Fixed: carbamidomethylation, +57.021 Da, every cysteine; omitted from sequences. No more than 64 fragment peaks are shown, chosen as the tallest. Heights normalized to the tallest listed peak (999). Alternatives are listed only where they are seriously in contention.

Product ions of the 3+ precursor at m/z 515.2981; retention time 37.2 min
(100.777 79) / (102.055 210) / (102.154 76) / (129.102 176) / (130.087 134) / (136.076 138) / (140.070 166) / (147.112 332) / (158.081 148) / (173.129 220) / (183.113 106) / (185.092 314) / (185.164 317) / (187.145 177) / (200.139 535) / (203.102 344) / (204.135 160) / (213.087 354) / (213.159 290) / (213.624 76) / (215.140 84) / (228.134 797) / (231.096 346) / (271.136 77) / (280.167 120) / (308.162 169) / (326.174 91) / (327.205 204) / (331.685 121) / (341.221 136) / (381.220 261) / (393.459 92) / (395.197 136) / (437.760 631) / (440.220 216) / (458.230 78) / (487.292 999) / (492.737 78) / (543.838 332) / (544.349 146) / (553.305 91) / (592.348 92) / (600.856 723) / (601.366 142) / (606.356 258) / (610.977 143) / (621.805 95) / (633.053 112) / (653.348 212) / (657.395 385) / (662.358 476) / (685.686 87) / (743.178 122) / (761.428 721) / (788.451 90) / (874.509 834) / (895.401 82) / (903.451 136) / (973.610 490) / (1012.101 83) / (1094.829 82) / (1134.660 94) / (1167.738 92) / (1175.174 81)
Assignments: 147.11 is y1 +K | 204.14 is y2 +G | 662.36 is y7 | 331.69 is y7^2 | 761.43 is y8 +V | 381.22 is y8^2 | 874.51 is y9 +L | 437.76 is y9^2 | 487.29 is y10^2 +V | 543.84 is y11^2 +I | 600.86 is y12^2 +N | 657.40 is y13^2 +L | 231.10 is b2 +ET | 458.23 is b4 +LN | 129.10 is y1-18 | 130.09 is y1-17 | 592.35 is y12-17^2 | 213.09 is b2-18 | 326.17 is b3-18 | 440.22 is b4-18 | 553.31 is b5-18 | 653.35 is b6-17 | 102.06 is a1 | 203.10 is a2 | 185.16 is int IV-28 | 187.15 is int TL-28 | 200.14 is int LN-28 | 213.16 is int IV | 215.14 is int TL | 228.13 is int LN | 327.21 is int NIV | 341.22 is int LNI
Possible identities:
#1 ETLNIVLVGRSGTGK - secure, 99%
PTMs: none | Chemical formula: C66H118N20O22 | Cleavages seen: 9 of 14 | Protein's organism: Homo sapiens | Measured neutral mass: 1542.872 Da

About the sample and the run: Origin (species): Homo sapiens. Proteolysis: trypsin. The data were collected using HCD fragmentation.